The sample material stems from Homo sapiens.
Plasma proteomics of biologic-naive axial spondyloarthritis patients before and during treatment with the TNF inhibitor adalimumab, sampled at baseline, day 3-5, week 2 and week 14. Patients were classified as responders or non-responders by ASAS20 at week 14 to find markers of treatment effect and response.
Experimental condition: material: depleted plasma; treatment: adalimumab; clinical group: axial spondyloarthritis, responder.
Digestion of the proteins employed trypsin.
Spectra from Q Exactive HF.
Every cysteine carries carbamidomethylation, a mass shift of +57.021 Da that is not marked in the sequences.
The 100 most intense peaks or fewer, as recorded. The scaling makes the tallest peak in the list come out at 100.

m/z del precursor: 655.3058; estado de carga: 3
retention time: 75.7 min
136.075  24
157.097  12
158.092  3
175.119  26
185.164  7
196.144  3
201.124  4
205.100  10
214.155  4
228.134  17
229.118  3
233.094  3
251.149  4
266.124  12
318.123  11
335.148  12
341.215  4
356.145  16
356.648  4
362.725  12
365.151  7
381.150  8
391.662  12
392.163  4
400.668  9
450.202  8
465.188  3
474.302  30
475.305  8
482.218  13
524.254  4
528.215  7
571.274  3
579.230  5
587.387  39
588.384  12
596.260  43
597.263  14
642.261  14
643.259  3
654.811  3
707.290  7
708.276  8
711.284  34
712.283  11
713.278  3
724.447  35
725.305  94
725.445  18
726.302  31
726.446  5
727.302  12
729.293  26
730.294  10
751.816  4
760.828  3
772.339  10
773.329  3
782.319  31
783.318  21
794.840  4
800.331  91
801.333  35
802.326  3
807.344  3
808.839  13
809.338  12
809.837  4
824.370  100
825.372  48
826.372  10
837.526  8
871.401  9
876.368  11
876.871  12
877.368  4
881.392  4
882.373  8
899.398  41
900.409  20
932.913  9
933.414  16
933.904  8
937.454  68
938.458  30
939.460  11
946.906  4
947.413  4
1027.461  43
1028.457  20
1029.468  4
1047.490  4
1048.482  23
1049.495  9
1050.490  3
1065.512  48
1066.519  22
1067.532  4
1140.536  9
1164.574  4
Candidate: HQDFNSAVQLVENFCR (near certain, 99%)
Modifications: only the fixed ones
Calculated monoisotopic mass: 1962.9006 Da
Precursor mass error: -2.6 ppm
Matched intensity: 76%
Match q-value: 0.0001
Source protein: Prothrombin (F2, P00734)
Taxon: Homo sapiens
Ions assigned: 175.119 [y1] | 335.148 [y2] | 482.218 [y3] | 596.260 [y4] | 725.305 [y5] | 824.370 [y6] | 937.454 [y7] | 1065.512 [y8] | 1164.574 [y9] | 266.124 [b2] | 381.150 [b3] | 528.215 [b4] | 642.261 [b5] | 729.293 [b6] | 365.151 [b6^2+] | 800.331 [b7] | 400.668 [b7^2+] | 899.398 [b8] | 450.202 [b8^2+] | 1027.461 [b9] | 1140.536 [b10] | 158.092 [y1-NH3] | 318.123 [y2-NH3] | 465.188 [y3-NH3] | 579.230 [y4-NH3] | 707.290 [y5-H2O] | 708.276 [y5-NH3] | 807.344 [y6-NH3] | 1048.482 [y8-NH3] | 524.254 [y8-H2O^2+] | 711.284 [b6-H2O] | 356.145 [b6-H2O^2+] | 782.319 [b7-H2O] | 391.662 [b7-H2O^2+] | 881.392 [b8-H2O] | 882.373 [b8-NH3] | 772.339 [a7] | 871.401 [a8] | 201.124 [internal VE-CO] | 228.134 [internal VQ] | 229.118 [internal VE] | 341.215 [internal VQL] | 356.648 [b6-H2O^2+ isotope] | 392.163 [b7-H2O^2+ isotope] | 597.263 [y4 isotope] | 643.259 [b5 isotope] | 712.283 [b6-H2O isotope] | 726.302 [y5 isotope] | 727.302 [y5 2nd isotope] | 730.294 [b6 isotope] | 783.318 [b7-H2O isotope] | 801.333 [b7 isotope] | 825.372 [y6 isotope] | 826.372 [y6 2nd isotope] | 900.409 [b8 isotope] | 938.458 [y7 isotope] | 939.460 [y7 2nd isotope] | 1028.457 [b9 isotope] | 1029.468 [b9 2nd isotope] | 1066.519 [y8 isotope] | 1067.532 [y8 2nd isotope]